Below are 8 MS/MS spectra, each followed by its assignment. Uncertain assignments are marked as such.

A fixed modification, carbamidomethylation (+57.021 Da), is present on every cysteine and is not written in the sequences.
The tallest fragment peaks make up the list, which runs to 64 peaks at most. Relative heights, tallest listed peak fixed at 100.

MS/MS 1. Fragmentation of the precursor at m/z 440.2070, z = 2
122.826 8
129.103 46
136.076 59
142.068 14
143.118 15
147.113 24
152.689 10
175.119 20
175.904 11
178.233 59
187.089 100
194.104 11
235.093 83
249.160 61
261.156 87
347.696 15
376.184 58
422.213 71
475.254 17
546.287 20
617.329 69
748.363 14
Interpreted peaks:
y1 +K	147.113
y2 +N	261.156
y3 +N(deam)	376.184
y4 +V	475.254
y5 +A	546.287
y6 +A	617.329
y7 +M	748.363
y1-H2O	129.103
a2	235.093
Putative peptide: MMAAVN(deam)NK (prob. 0.95); or MMAAVNN(deam)K (prob. 0.05)
The doubt is over which residue is modified.
PTMs: deamidation on N6
Precursor error: +0.5 ppm
Bonds covered: 7 of 7
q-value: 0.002

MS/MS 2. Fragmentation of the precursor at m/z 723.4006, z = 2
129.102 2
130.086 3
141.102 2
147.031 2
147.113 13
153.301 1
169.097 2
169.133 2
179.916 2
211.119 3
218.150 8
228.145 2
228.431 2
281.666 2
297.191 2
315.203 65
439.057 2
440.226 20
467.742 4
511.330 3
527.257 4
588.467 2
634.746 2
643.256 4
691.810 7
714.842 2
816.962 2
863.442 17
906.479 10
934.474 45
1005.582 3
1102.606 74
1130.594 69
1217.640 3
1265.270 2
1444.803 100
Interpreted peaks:
y1 +K	147.113
y2 +A	218.150
y3 +P	315.203
y11	1005.582
b2 +AR	228.145
b4 +PD	440.226
b5 +S	527.257
b9	863.442
b10 +A	934.474
b10(2+)	467.742
b12 +PV	1130.594
y1-H2O	129.102
y1-NH3	130.086
y3-H2O	297.191
b2-NH3	211.119
a10	906.479
a12	1102.606
PA-CO internal	141.102
PA internal	169.097
Putative peptide: ARPDSPPAAAPVPAK isolated at M+1 (prob. 0.99)
PTMs: none
Bonds covered: 8 of 14
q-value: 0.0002
From protein: Eukaryotic translation initiation factor 4E transporter-like isoform X1 (LOC113502900, A0A7E5WID0)
Position in protein: 251-265

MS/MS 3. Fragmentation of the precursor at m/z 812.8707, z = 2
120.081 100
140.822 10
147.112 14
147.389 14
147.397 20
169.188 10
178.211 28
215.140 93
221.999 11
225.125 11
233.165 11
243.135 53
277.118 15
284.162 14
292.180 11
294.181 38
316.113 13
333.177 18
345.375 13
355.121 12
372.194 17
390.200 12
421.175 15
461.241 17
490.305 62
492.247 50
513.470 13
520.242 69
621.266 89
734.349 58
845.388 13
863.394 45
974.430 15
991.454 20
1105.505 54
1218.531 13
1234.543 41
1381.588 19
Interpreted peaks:
y1 +K	147.112
y3 +DA	333.177
y4 +Q	461.241
y5 +C	621.266
y6 +I	734.349
y7 +E	863.394
y8 +Q	991.454
y9 +N	1105.505
y10 +E	1234.543
y11 +F	1381.588
b2 +EL	243.135
b3 +F	390.200
y7-H2O	845.388
y8-NH3	974.430
b2-H2O	225.125
b3-H2O	372.194
a2	215.140
FE internal	277.118
immonium F	120.081
Putative peptide: ELFENQEICQDAK isolated at M+1 (prob. 0.50); or ELFENQELCQDAK isolated at M+1 (prob. 0.50)
I/L variants: identical fragment masses.

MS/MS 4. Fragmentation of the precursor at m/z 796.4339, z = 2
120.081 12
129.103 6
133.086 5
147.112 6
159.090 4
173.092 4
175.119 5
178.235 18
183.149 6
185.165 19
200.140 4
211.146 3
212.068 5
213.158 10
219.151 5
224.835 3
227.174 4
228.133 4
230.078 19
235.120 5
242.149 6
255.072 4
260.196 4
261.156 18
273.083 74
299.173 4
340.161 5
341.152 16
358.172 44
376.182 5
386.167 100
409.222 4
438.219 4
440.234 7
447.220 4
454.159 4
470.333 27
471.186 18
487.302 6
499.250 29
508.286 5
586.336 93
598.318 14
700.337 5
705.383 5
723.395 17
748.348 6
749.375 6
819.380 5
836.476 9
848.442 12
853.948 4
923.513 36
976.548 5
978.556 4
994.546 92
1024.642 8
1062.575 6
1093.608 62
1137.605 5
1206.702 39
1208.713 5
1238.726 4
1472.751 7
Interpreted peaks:
y1 +K	147.112
y5	586.336
y6 +H	723.395
y7 +L	836.476
y8 +S	923.513
y9 +A	994.546
y10 +V	1093.608
y11 +L	1206.702
b2 +(carb)-DN	273.083
b3 +I	386.167
b4 +L	499.250
b5 +V	598.318
y1-H2O	129.103
y9-H2O	976.548
b2-H2O	255.072
a3	358.172
LV-CO internal	185.165
NI-CO internal	200.140
LV internal	213.158
IL internal	227.174
NI internal	228.133
HP internal	235.120
ASLH internal	409.222
immonium W	159.090
Putative peptide: (carb)-DNILVASLHPGWVK (prob. 0.80); or another sequence or form (prob. 0.20)

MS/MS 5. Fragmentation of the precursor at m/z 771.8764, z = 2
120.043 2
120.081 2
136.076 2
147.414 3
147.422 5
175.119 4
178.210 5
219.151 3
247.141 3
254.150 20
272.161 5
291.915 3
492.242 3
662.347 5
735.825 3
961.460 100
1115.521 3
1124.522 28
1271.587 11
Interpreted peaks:
y1 +R	175.119
y4 +STE	492.242
y6 +AV	662.347
y9 +PSD	961.460
y10 +Y	1124.522
y11 +F	1271.587
b3 +ATV	272.161
b3-H2O	254.150
immonium F	120.081
immonium Y	136.076
Putative peptide: ATVFYPSDAVSTER (prob. 0.90)
PTMs: none
Precursor error: +1.3 ppm
Bonds covered: 6 of 13
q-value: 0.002

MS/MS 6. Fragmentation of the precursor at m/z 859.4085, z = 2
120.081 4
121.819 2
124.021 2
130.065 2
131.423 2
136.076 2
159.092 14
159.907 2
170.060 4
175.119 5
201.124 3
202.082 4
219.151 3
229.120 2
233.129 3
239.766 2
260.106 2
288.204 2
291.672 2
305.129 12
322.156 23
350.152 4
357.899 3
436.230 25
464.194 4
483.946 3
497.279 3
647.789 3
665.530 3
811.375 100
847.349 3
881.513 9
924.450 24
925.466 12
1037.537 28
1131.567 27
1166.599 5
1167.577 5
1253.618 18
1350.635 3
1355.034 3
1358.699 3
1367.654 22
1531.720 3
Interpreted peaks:
y1 +R	175.119
y3 +FN	436.230
y6 +PYD	811.375
y7 +L	924.450
y8 +L	1037.537
y9 +E	1166.599
y10 +S	1253.618
y11 +N	1367.654
b2 +WY	350.152
b3 +N	464.194
y11-NH3	1350.635
a2	322.156
NS internal	202.082
immonium F	120.081
immonium Y	136.076
immonium W	159.092
Putative peptide: WYNSELLPYDFNR isolated at M+1 (prob. 0.99)
PTMs: none
Bonds covered: 8 of 12
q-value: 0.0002
From protein: Hemolin (LOC113500009, A0A7E5W7H7)
Position in protein: 1289-1301

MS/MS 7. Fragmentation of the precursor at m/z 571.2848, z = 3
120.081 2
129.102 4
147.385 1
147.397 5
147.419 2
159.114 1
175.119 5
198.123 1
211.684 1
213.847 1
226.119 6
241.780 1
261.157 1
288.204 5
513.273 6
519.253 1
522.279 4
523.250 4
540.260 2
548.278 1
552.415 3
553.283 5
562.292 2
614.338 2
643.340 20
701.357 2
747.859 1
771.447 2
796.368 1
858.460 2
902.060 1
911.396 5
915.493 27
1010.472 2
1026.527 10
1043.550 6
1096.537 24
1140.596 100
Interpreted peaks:
y2 +NK	261.157
y4 +DF	523.250
y6 +CL	796.368
y7 +D	911.396
y8 +V	1010.472
b2(2+) +KK	129.102
b8	915.493
immonium F	120.081
Putative peptide: KKDEISVDCLDFNK isolated at M+1 (prob. 0.90)
PTMs: only the fixed ones
Bonds covered: 6 of 13
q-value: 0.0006

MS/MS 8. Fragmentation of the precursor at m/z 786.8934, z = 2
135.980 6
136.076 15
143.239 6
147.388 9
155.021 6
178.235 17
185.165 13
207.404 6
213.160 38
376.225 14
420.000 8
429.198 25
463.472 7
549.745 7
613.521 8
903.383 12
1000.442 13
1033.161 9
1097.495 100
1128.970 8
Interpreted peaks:
y7	903.383
y8 +P	1000.442
y9 +P	1097.495
b2 +VI	213.160
b3 +Y	376.225
a2	185.165
immonium Y	136.076
Putative peptide: VIYVPPPQDDWDK isolated at M+1 (prob. 0.90)
PTMs: none
Bonds covered: 5 of 12
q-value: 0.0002
From protein: Breast cancer type 1 susceptibility protein-like isoform X1 (LOC113497643, A0A7E5VXI2)
Position in protein: 166-178

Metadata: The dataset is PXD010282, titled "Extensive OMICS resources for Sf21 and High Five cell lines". The study's record names Spodoptera frugiperda and Trichoplusia ni. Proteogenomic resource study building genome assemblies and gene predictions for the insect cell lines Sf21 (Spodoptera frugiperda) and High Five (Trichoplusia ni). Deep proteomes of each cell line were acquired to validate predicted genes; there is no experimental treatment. Protease used: trypsin. Where isotope peaks gave a fragment's charge, it was converted to its singly charged m/z.